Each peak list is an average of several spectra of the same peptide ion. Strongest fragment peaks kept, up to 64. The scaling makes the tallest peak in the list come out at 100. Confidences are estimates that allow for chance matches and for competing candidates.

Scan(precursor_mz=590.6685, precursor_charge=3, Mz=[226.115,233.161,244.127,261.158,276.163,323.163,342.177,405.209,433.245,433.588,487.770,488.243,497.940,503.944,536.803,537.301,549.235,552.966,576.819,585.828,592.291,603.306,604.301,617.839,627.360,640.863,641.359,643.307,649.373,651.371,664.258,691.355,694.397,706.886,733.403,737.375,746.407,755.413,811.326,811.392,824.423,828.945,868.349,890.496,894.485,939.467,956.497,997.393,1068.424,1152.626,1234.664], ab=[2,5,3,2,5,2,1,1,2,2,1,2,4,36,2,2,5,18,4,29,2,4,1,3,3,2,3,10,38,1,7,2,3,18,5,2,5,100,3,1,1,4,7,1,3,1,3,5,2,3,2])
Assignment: IFPDKPVTIRPTETR, 0.99
Modified residues: none
Elemental formula: C80H132N22O23
Intensity explained: 69%
Cleavages seen: 7 of 14
Protein's organism: Zea mays
Stretches of unproven order: K5-P6, V7-R10, P11-E13, T14-R15
Matched peaks: a2 233.16, int(DK) 244.13, b2 261.16, y2 276.16, y4-H2O 488.24, y13^3 503.94, y9^2 536.80, int(PDKPV) 537.30, y14^3 552.97, y10-NH3^2 576.82, y5 603.31, y5 iso1 604.30, y11-NH3^2 640.86, y11^2 649.37, y12^2 706.89, y13-H2O^2 746.41, y13^2 755.41, y14^2 828.95, y8-NH3 956.50, y10-NH3 1152.63

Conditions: The biological source of the sample is Zea mays. Which fragmentation method? CID.